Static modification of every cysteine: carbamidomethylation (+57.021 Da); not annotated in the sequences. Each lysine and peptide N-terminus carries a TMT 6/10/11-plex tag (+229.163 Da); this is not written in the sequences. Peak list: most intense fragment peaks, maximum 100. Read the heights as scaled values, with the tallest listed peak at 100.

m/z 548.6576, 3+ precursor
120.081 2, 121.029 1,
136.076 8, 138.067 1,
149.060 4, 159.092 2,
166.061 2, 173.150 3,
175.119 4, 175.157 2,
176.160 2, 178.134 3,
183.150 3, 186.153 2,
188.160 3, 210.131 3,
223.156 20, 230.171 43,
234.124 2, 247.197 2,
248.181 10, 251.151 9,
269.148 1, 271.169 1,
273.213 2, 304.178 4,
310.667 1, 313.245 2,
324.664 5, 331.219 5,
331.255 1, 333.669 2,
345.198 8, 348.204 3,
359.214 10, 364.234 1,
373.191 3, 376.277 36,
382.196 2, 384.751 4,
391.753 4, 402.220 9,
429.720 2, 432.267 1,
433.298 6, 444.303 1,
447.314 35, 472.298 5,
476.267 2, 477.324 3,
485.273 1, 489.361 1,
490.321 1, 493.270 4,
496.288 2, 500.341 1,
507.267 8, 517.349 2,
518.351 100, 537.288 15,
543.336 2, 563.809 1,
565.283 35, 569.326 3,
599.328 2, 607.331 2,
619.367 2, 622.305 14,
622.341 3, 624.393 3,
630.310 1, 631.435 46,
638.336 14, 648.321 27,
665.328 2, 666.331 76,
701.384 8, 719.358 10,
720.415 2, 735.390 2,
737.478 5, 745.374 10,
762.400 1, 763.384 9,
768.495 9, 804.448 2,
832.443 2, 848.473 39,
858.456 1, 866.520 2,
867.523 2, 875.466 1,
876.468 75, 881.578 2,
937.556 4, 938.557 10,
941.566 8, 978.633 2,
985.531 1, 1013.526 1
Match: N[+0.9840]GYTPLHIAAK
Posterior probability: 0.99
Modifications: deamidation on N1; Backbone bonds with an ion: 10 of 10; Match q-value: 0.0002; Precursor neutral mass: 1642.951 Da; Residues the ladder does not order: none
Peak labels: imm Y (136.076); int. LH-CO (223.156); tag ion (230.171); int. LH (251.151); b1 (345.198); int. PLH (348.204); int. LHI (364.234); y1 (376.277); y5 2+ (384.751); b2 (402.220); y2 (447.314); y3-H2O (500.341); b7 2+ (507.267); y3 (518.351); a3 (537.288); b8 2+ (563.809); b3 (565.283); b9 2+ (599.328); y4 (631.435); a4 (638.336); b4-H2O (648.321); b4 (666.331); a5 (735.390); b5-H2O (745.374); b5 (763.384); y5 (768.495); a6 (848.473); b6-H2O (858.456); b6 (876.468); y6 (881.578); y7 (978.633); a7 (985.531); b7 (1013.526)

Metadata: Source organism: Mus musculus. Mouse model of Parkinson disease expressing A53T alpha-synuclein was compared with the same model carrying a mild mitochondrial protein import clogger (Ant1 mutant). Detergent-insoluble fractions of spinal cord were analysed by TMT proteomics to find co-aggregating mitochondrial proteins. Conditions of this sample: material: spinal cord, Triton X-100 insoluble fraction; extract: 0.5% Triton X-100 insoluble fraction. The protein sample was treated with trypsin for digestion. Run on Orbitrap Fusion Lumos.